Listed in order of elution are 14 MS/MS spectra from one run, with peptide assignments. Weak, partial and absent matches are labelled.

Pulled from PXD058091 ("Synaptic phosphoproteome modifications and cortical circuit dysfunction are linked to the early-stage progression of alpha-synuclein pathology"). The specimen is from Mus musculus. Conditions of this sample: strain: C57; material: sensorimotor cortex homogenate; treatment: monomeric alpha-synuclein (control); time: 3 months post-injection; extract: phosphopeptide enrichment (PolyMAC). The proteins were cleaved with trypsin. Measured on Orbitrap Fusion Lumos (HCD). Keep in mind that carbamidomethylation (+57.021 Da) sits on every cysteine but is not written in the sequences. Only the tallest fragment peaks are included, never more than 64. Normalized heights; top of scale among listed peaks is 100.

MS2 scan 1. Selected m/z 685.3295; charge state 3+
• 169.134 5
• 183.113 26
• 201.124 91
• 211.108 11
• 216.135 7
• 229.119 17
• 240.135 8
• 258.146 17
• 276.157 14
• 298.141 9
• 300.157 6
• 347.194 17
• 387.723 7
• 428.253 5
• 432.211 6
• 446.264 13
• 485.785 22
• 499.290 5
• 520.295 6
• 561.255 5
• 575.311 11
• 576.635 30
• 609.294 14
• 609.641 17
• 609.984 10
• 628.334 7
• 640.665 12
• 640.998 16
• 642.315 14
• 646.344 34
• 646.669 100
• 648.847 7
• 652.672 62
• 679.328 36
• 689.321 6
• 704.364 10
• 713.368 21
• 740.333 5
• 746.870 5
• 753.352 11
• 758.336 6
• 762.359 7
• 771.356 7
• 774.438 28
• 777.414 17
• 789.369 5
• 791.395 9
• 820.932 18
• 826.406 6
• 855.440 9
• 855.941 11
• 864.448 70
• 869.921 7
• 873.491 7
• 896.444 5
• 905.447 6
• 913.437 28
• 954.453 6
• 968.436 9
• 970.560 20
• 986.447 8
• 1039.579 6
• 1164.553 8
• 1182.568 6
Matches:
#1 EVSSKEEQS(ph)PVKAEVAEK (prob. 99%)
Precursor error: +2.4 ppm
Identified fragments: 201.124 (a(2)), 864.448 (y(16)-H3PO4++), 652.672 (p-H3PO4+++), 679.328 (p-H2O+++), 646.344 (y(6)), 774.438 (y(7)), 913.437 (y(16)++), 485.785 (y(9)++), 713.368 (y(13)-H3PO4++), 970.560 (y(9)), 820.932 (y(15)-H3PO4++), 777.414 (y(14)-H3PO4++), 229.119 (b(2)), 258.146 (y(2)-H2O), 347.194 (y(3)), 276.157 (y(2)), 609.294 (y(16)+++), 642.315 (b(6)-H2O), 446.264 (y(4)), 211.108 (b(2)-H2O), 753.352 (y(13)-H2O++), 575.311 (y(5)), 298.141 (b(3)-H2O), 986.447 (b(9)-H3PO4), 771.356 (b(7)-H2O), 628.334 (y(6)-H2O), 762.359 (y(13)++), 216.135 (internal-SK), 387.723 (y(7)++), 648.847 (y(12)-H3PO4++), 869.921 (y(15)++), 520.295 (y(10)-H3PO4++), 689.321 (y(12)-NH3++), 1039.579 (y(10)-H3PO4), 300.157 (internal-AEV), 1182.568 (b(11)-H3PO4), 826.406 (y(14)++), 905.447 (b(17)-H3PO4++), 432.211 (internal-SSKE), 789.369 (b(7)), 428.253 (y(4)-H2O)

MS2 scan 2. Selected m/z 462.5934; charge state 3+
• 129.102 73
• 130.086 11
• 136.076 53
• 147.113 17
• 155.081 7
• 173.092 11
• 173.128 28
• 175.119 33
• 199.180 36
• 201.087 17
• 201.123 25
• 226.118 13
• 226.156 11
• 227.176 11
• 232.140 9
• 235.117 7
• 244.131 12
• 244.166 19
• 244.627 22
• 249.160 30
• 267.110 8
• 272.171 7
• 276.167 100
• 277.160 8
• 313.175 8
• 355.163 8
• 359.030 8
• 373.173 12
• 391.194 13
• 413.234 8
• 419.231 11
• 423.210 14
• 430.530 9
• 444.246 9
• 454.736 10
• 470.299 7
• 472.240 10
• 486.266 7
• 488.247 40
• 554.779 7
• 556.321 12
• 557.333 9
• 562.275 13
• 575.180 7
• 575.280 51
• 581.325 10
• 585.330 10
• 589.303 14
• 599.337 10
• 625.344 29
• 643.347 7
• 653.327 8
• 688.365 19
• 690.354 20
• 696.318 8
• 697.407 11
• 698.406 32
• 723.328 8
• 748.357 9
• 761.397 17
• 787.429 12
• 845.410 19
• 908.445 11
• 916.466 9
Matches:
#1 LIDKEVISPDTR (prob. 99%)
Precursor error: +1.6 ppm
Identified fragments: 276.167 (y(2)), 575.280 (y(5)), 488.247 (y(4)), 199.180 (a(2)), 175.119 (y(1)), 698.406 (b(6)), 244.627 (y(4)++), 688.365 (y(6)), 391.194 (y(3)), 373.173 (internal-DKE), 787.429 (y(7)), 227.176 (b(2)), 581.325 (b(5)-H2O), 599.337 (b(5)), 472.240 (internal-DKEV), 916.466 (y(8)), 355.163 (internal-DKE-H2O), 470.299 (b(4))

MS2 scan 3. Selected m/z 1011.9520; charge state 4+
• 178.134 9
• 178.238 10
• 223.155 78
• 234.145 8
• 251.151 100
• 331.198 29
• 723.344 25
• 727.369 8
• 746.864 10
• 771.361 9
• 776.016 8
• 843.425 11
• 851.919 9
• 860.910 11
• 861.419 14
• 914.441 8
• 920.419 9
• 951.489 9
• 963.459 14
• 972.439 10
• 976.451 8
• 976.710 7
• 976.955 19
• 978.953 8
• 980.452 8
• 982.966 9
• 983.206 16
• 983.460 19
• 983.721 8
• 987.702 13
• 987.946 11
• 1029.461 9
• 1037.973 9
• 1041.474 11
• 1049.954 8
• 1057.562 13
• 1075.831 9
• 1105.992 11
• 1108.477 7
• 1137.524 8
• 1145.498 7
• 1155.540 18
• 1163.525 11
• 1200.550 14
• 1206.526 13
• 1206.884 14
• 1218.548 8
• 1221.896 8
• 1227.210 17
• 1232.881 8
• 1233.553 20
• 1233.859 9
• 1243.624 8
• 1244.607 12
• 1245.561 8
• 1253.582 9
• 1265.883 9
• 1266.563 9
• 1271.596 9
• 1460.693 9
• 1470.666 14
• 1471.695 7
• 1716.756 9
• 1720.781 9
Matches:
#1 HLTQQDTRPAEQSLDMDDKDYSEADGLSERTT(ph)PSK (prob. 55%)
#2 HLTQQDTRPAEQSLDMDDKDYSEADGLS(ph)ERTTPSK (prob. 20%)
#3 HLTQQDTRPAEQSLDMDDKDYSEADGLSERT(ph)TPSK (prob. 15%)
Identified fragments, taking the likeliest candidate: 251.151 (b(2)), 223.155 (a(2)), 331.198 (y(3)), 723.344 (b(6)), 1155.540 (y(10)), 1470.666 (y(13)), 963.459 (b(8)-NH3), 1057.562 (y(10)-H3PO4), 860.910 (b(15)++), 1041.474 (b(18)++), 746.864 (b(13)++), 851.919 (b(15)-H2O++), 1716.756 (b(30)++), 234.145 (y(2)), 1137.524 (y(10)-H2O), 1243.624 (y(12)-H3PO4)

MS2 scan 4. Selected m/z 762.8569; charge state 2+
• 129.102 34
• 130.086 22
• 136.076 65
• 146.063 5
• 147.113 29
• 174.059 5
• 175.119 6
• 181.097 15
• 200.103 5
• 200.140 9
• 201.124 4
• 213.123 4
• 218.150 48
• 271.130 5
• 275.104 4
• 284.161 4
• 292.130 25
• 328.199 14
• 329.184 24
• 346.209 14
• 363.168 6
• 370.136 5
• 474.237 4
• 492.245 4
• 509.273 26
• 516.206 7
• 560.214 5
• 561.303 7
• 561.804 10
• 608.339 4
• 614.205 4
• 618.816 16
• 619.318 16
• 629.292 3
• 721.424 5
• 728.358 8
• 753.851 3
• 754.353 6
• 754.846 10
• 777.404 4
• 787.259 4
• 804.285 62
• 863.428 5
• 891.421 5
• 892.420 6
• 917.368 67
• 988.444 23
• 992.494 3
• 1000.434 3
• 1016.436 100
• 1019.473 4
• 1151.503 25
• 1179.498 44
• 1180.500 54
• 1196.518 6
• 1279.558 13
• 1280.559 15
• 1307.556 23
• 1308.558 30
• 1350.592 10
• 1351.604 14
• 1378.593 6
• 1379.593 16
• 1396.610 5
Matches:
#1 (ac)-MDDREDLVYQAK (prob. 99%)
Precursor error: +4.4 ppm
Identified fragments: 1016.436 (b(8)), 917.368 (b(7)), 136.076 (Y immonium), 804.285 (b(6)), 1180.500 (b(9) iso1), 218.150 (y(2)), 1179.498 (b(9)), 129.102 (y(1)-H2O), 1308.558 (b(10) iso1), 147.113 (y(1)), 509.273 (y(4)), 292.130 (internal-YQ), 1151.503 (a(9)), 329.184 (y(3)-NH3), 1307.556 (b(10)), 988.444 (a(8)), 130.086 (y(1)-NH3), 619.318 (y(10)++ iso1), 618.816 (y(10)++), 1280.559 (a(10) iso1), 346.209 (y(3)), 328.199 (y(3)-H2O), 1351.604 (a(11) iso1), 1279.558 (a(10)), 1350.592 (a(11)), 561.804 (y(9)++ iso1), 200.140 (y(2)-H2O), 561.303 (y(9)++), 516.206 (internal-DDRE), 1378.593 (b(11)), 754.353 (p-H2O++ iso1), 363.168 (internal-YQA), 174.059 (b(1)), 721.424 (y(6)), 560.214 (b(4)), 200.103 (internal-QA), 146.063 (a(1)), 201.124 (y(2)-NH3), 608.339 (y(5)), 492.245 (y(4)-NH3), 787.259 (b(6)-NH3), 753.851 (p-H2O++)

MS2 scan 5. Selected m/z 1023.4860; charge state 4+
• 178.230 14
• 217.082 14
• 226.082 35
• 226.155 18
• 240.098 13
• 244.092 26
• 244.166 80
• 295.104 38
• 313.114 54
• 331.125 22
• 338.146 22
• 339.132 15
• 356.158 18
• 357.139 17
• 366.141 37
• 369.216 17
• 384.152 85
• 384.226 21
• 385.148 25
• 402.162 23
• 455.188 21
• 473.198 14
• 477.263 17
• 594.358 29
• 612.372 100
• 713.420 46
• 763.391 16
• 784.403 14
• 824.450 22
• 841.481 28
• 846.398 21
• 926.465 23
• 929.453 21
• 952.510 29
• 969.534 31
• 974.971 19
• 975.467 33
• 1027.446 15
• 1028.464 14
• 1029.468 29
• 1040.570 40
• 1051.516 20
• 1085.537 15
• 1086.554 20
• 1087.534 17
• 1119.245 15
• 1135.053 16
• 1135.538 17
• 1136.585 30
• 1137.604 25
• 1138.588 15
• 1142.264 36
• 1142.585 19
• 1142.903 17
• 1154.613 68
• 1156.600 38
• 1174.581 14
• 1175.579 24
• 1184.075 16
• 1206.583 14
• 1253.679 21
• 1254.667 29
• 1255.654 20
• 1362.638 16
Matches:
#1 ENSAAPS(ph)PGRPQSAS(ph)PAKEEQKSETLVNAQQTPLGTPK (prob. 45%)
#2 ENSAAPSPGRPQS(ph)AS(ph)PAKEEQKSETLVNAQQTPLGTPK (prob. 15%)
#3 ENSAAPS(ph)PGRPQS(ph)ASPAKEEQKSETLVNAQQTPLGTPK (prob. 10%)
Identified fragments, taking the likeliest candidate: 612.372 (y(6)), 384.152 (b(4)-H2O), 244.166 (y(2)), 1154.613 (y(11)), 313.114 (b(3)-H2O), 713.420 (y(7)), 1040.570 (y(10)), 226.082 (b(2)-H2O), 969.534 (y(9)), 594.358 (y(6)-H2O), 952.510 (y(9)-NH3), 841.481 (y(8)), 244.092 (b(2)), 1137.604 (y(11)-NH3), 402.162 (b(4)), 331.125 (b(3)), 824.450 (y(8)-NH3), 384.226 (y(4)-H2O), 455.188 (b(5)-H2O), 1253.679 (y(12)), 1086.554 (y(30)+++), 226.155 (y(2)-H2O), 369.216 (internal-TPLG), 1027.446 (b(20)-H3PO4++), 217.082 (internal-SE), 473.198 (b(5))

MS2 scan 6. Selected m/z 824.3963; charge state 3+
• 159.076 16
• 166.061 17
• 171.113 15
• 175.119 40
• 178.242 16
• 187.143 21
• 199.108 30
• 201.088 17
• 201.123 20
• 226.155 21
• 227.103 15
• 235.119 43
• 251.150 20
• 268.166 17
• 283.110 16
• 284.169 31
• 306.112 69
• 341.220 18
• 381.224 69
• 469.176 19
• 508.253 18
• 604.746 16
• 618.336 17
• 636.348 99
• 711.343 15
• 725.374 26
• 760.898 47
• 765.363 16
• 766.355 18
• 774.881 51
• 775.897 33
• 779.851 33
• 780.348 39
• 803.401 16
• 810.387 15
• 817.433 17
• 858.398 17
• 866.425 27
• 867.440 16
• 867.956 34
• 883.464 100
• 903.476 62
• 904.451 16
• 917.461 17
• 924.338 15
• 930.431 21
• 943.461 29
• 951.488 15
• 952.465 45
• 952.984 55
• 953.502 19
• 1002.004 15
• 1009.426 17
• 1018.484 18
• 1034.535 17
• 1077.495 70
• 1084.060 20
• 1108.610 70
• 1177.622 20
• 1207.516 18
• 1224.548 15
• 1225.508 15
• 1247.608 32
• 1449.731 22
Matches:
#1 TGM(ox)YVATLAGSQS(ph)PKPLMVHMR (prob. 95%)
Precursor error: +4.0 ppm
Identified fragments: 883.464 (y(7)), 1108.610 (y(9)), 306.112 (b(3)), 903.476 (y(17)-H3PO4++), 760.898 (y(14)-H3PO4++), 952.465 (y(17)++), 175.119 (y(1)), 867.956 (y(16)-H3PO4++), 943.461 (y(17)-H2O++), 866.425 (y(15)++), 725.374 (y(13)-H3PO4++), 1449.731 (y(13)-H3PO4), 1177.622 (y(10)-H3PO4), 469.176 (b(4)), 817.433 (y(15)-H3PO4++), 765.363 (y(13)-H2O++), 159.076 (b(2)), 1002.004 (y(18)++)

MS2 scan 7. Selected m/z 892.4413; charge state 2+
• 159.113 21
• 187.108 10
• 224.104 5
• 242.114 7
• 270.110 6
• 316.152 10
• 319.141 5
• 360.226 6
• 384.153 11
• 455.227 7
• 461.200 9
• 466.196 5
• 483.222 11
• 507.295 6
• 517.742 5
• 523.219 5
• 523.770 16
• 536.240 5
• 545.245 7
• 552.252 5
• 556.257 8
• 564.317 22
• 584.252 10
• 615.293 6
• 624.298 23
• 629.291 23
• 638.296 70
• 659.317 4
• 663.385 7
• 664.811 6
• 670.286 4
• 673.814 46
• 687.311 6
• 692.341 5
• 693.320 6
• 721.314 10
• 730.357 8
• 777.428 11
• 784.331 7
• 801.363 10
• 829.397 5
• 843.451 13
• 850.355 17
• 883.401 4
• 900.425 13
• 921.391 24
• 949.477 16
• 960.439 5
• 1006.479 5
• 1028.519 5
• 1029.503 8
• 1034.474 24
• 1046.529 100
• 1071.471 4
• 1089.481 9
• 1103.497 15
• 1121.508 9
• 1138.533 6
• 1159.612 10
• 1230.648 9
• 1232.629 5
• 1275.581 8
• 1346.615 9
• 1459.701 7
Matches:
#1 TALVS(ph)PGKVDLMTSER (prob. 35%)
#2 T(ph)ALVSPGKVDLMTSER (prob. 25%)
Identified fragments, taking the likeliest candidate: 638.296 (b(12)-NH3++), 843.451 (p-H3PO4++), 1275.581 (b(12)-NH3), 552.252 (b(5)), 1232.629 (y(11))

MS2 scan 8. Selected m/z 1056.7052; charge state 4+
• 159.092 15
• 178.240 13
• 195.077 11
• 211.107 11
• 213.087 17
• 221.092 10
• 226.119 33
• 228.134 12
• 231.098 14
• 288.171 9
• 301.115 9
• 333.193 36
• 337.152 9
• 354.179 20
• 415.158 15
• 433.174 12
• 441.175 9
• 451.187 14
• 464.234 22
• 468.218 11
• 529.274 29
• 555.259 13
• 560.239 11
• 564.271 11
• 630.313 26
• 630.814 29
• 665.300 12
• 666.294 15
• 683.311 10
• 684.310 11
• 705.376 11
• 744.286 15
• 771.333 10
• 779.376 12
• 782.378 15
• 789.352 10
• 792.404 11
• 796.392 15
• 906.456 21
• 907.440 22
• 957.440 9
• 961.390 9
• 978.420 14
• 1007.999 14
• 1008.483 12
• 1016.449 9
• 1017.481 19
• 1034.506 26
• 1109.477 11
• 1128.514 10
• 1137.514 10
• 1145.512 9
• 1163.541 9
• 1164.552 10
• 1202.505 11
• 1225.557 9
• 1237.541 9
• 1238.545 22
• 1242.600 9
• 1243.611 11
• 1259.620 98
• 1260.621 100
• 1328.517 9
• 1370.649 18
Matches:
#1 YGTELNQGDMKPPS(ph)YDSDEGNETEVQPQQNSQLMWK (prob. 35%)
#2 YGTELNQGDMKPPSYDS(ph)DEGNETEVQPQQNSQLMWK (prob. 30%)
#3 YGTELNQGDMKPPSYDSDEGNET(ph)EVQPQQNSQLMWK (prob. 15%)
#4 YGTELNQGDMKPPSY(ph)DSDEGNETEVQPQQNSQLMWK (prob. 5%)
Identified fragments, taking the likeliest candidate: 1260.621 (y(10) iso1), 1259.620 (y(10)), 333.193 (y(2)), 630.814 (y(10)++ iso1), 630.313 (y(10)++), 1034.506 (y(8)), 464.234 (y(3)), 906.456 (y(7)), 354.179 (internal-QPQ), 1017.481 (y(8)-NH3), 1370.649 (y(11)-NH3), 159.092 (W immonium), 415.158 (internal-NQGD), 978.420 (b(9)), 451.187 (b(4)), 433.174 (b(4)-H2O), 468.218 (internal-PQQN), 1243.611 (y(10)-NH3 iso1), 792.404 (y(6)), 1109.477 (b(10)), 705.376 (y(5)), 564.271 (b(5)), 683.311 (internal-PQQNSQ), 221.092 (b(2)), 789.352 (b(7)-NH3), 1237.541 (b(11)), 1242.600 (y(10)-NH3), 961.390 (b(9)-NH3), 301.115 (internal-QGD)

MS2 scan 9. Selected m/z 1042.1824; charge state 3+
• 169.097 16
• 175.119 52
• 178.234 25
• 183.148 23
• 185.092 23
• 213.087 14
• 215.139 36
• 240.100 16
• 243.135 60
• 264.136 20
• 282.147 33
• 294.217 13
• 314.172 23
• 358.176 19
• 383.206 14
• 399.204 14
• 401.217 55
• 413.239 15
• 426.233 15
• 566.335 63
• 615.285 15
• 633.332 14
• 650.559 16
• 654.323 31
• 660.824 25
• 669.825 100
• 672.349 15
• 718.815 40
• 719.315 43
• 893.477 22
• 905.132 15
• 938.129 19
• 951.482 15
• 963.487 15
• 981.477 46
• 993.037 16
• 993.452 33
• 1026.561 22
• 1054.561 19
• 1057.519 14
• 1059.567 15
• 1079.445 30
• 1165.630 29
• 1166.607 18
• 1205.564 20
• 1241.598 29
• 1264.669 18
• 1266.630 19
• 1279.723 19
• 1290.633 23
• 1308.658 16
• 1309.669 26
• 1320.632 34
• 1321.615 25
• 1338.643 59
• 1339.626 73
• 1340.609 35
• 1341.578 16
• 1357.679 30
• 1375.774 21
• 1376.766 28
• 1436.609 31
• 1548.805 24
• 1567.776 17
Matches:
#1 LEAPPSPSLGSGLGSKPLPPYPTEPSS(ph)PER (prob. 60%)
#2 LEAPPSPSLGSGLGSKPLPPYPTEPS(ph)SPER (prob. 25%)
Identified fragments, taking the likeliest candidate: 669.825 (y(12)-H3PO4++), 243.135 (b(2)), 1338.643 (y(12)-H3PO4), 401.217 (y(3)), 175.119 (y(1)), 981.477 (y(9)-H3PO4), 719.315 (y(12)++ iso1), 718.815 (y(12)++), 215.139 (a(2)), 282.147 (internal-PPS), 1436.609 (y(12)), 654.323 (y(6)-H3PO4), 1079.445 (y(9)), 1357.679 (y(26)++), 1241.598 (y(11)-H3PO4), 314.172 (b(3)), 893.477 (b(19)++), 264.136 (internal-PPS-H2O), 358.176 (internal-PPY), 1308.658 (y(26)-H3PO4++), 383.206 (y(3)-H2O)

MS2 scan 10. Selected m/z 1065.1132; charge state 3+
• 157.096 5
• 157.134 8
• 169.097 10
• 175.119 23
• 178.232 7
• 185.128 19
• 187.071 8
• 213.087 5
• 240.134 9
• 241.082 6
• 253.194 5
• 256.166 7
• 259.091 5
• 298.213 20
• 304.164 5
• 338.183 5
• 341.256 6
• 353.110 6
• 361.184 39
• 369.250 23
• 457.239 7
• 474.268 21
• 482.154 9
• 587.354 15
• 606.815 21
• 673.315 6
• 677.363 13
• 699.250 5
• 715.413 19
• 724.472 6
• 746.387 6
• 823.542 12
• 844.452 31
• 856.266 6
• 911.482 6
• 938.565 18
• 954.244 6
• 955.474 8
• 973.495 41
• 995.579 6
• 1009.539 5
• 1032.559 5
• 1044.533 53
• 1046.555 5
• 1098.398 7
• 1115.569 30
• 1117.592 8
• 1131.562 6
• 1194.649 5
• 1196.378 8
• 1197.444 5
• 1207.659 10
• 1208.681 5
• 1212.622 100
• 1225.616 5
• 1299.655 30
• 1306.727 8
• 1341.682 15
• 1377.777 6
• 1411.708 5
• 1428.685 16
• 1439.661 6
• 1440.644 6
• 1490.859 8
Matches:
#1 HQMS(ph)CDDIEVLSTGTPLQQES(ph)PELYR (prob. 90%)
Precursor error: -0.1 ppm
Identified fragments: 175.119 (y(1)), 1341.682 (y(11)-H3PO4), 677.363 (y(5)), 1196.378 (b(9)), 1098.398 (b(9)-H3PO4), 1439.661 (y(11)), 954.244 (b(7)), 856.266 (b(7)-H3PO4), 746.387 (y(6)-H3PO4), 338.183 (y(2))

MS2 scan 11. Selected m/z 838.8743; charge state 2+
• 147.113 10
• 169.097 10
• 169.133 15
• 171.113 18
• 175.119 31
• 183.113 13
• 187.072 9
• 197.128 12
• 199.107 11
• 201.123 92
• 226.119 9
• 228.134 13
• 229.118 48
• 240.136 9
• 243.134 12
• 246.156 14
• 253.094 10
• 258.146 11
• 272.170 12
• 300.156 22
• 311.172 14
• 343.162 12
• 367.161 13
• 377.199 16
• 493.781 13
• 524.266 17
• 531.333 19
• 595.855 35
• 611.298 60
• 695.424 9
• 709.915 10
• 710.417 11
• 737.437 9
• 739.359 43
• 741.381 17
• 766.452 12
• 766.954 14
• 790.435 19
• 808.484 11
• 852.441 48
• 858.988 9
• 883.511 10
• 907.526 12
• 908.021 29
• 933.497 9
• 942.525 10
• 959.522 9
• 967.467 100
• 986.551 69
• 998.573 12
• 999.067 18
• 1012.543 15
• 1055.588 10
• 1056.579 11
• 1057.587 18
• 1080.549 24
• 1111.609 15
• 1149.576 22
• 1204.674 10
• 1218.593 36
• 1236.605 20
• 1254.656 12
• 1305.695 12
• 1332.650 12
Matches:
#1 DLNSS(ph)IDLQSFMAR (prob. 85%)
#2 DLNS(ph)SIDLQSFMAR (prob. 15%)
Precursor error: +3.8 ppm
Identified fragments, taking the likeliest candidate: 967.467 (y(8)), 201.123 (a(2)), 611.298 (y(5)), 852.441 (y(7)), 229.118 (b(2)), 739.359 (y(6)), 175.119 (y(1)), 1080.549 (y(9)), 1149.576 (y(10)-H3PO4), 1236.605 (y(11)-H3PO4), 524.266 (y(4)), 377.199 (y(3)), 246.156 (y(2)), 228.134 (internal-LN), 343.162 (b(3))

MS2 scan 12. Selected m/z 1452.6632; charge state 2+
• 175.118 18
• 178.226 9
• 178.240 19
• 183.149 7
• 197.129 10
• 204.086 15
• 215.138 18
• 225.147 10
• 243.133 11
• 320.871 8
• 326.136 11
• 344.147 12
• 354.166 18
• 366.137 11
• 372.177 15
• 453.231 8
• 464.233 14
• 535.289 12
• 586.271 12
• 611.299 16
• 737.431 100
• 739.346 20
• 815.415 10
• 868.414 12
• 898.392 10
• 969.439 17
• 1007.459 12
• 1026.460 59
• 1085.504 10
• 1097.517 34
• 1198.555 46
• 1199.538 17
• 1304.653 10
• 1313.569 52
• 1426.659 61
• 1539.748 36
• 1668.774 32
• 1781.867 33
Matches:
#1 EIEVDSS(ph)PSVLEILDTAGTEQFASMR (prob. 65%)
#2 EIEVDSSPS(ph)VLEILDTAGTEQFASMR (prob. 20%)
#3 EIEVDS(ph)SPSVLEILDTAGTEQFASMR (prob. 15%)
Identified fragments, taking the likeliest candidate: 1426.659 (y(13)), 1026.460 (y(9)), 1313.569 (y(12)), 1198.555 (y(11)), 1539.748 (y(14)), 1097.517 (y(10)), 1781.867 (y(16)), 1668.774 (y(15)), 739.346 (y(6)), 215.138 (a(2)), 354.166 (b(3)-H2O), 175.118 (y(1)), 969.439 (y(8)), 611.299 (y(5)), 372.177 (b(3)), 464.233 (y(4)), 586.271 (b(5)), 868.414 (y(7)), 243.133 (b(2)), 453.231 (b(4)-H2O)

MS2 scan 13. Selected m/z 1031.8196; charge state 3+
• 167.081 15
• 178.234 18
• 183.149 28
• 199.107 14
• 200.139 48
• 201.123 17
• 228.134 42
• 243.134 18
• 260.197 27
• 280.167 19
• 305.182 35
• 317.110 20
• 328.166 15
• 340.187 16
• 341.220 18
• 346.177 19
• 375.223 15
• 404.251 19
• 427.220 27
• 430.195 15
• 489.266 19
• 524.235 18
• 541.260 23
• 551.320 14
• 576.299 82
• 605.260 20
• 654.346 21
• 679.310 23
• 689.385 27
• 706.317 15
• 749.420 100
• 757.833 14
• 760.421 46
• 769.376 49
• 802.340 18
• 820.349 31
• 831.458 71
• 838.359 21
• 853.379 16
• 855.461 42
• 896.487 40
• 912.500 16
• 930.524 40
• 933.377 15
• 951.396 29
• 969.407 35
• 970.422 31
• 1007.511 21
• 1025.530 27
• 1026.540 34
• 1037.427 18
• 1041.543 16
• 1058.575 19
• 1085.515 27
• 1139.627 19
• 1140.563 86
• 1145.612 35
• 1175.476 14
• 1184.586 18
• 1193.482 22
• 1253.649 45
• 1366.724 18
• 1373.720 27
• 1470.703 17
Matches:
#1 S(ph)YSSSSGSLMPSLENLDLSQVAAISNDLK (prob. 35%)
#2 SYSS(ph)SSGSLMPSLENLDLSQVAAISNDLK (prob. 15%)
#3 SYS(ph)SSSGSLMPSLENLDLSQVAAISNDLK (prob. 10%)
#4 SYSSS(ph)SGSLMPSLENLDLSQVAAISNDLK (prob. 10%)
Identified fragments, taking the likeliest candidate: 576.299 (y(5)), 831.458 (y(8)), 760.421 (y(7)), 930.524 (y(9)), 969.407 (b(10)-H3PO4), 1145.612 (y(11)), 689.385 (y(6)), 1373.720 (y(13)), 427.220 (internal-PSLE), 260.197 (y(2)), 541.260 (internal-PSLEN), 654.346 (internal-PSLENL), 838.359 (b(9)-H3PO4), 317.110 (internal-SND), 489.266 (y(4)), 1058.575 (y(10)), 1041.543 (y(10)-NH3), 430.195 (internal-ISND), 375.223 (y(3))
Likely also present: NIILEEGKEILVGDVGQTVDDPYTTFVK, 3+, precursor 1031.54. Ions: 228.134 (b(2)), 341.220 (b(3)), 855.461 (y(7)), 1026.540 (b(9)), 1085.515 (y(9)), 1139.627 (b(10)), 1184.586 (y(10)), 1470.703 (y(13))

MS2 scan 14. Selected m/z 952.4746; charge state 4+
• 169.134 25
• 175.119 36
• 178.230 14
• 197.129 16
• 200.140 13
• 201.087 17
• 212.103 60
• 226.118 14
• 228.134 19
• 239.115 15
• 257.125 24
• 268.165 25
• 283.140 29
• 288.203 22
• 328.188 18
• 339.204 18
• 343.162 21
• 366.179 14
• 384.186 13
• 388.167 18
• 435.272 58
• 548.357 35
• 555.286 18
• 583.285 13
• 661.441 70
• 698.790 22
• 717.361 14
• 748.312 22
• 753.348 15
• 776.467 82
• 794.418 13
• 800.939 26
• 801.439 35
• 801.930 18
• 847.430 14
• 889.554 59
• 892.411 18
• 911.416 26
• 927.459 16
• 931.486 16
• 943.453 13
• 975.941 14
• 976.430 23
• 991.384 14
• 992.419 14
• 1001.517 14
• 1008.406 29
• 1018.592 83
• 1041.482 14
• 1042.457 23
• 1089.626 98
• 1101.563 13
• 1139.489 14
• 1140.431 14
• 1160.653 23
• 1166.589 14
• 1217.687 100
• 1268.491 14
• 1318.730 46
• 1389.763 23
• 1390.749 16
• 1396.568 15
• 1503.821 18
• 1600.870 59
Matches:
#1 PVAATNS(ph)ESAMQQVLDNLGSLPNATGAAELDLIFLR (prob. 55%)
#2 PVAAT(ph)NSESAMQQVLDNLGSLPNATGAAELDLIFLR (prob. 25%)
#3 PVAATNSES(ph)AMQQVLDNLGSLPNATGAAELDLIFLR (prob. 15%)
Identified fragments, taking the likeliest candidate: 1217.687 (y(11)), 1089.626 (y(9)), 1018.592 (y(8)), 776.467 (y(6)), 661.441 (y(5)), 212.103 (internal-PN), 889.554 (y(7)), 1600.870 (y(15)), 435.272 (y(3)), 1318.730 (y(12)), 175.119 (y(1)), 801.439 (y(15)++ iso1), 548.357 (y(4)), 283.140 (internal-PNA), 1008.406 (b(10)), 800.939 (y(15)++), 268.165 (b(3)), 169.134 (a(2)), 257.125 (internal-QQ), 1389.763 (y(13)), 288.203 (y(2)), 343.162 (internal-LDN), 228.134 (internal-QV), 388.167 (internal-MQQ), 339.204 (b(4)), 328.188 (internal-VLD), 1503.821 (y(14)), 201.087 (internal-AE), 197.129 (b(2)), 991.384 (b(10)-NH3), 200.140 (internal-QV-CO), 384.186 (internal-PNAT)